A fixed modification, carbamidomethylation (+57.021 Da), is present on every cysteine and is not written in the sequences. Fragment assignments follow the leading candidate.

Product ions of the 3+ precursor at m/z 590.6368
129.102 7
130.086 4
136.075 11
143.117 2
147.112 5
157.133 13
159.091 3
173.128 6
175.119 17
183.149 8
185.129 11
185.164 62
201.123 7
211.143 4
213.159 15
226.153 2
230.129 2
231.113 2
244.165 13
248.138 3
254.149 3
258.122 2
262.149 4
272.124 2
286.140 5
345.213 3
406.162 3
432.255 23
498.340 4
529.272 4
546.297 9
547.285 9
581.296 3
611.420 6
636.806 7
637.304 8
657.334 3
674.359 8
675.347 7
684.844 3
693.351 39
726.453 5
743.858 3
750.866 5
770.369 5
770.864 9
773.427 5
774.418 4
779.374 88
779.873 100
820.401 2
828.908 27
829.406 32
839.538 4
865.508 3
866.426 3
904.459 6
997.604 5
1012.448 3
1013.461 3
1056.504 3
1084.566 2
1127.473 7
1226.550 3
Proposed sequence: none found
Precursor neutral mass: 1768.889 Da

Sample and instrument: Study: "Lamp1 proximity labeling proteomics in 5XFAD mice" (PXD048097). In terms of species, the sample is from Mus musculus. Enzyme used for proteolysis: trypsin. Spectra were acquired by HCD fragmentation; the instrument was Q Exactive.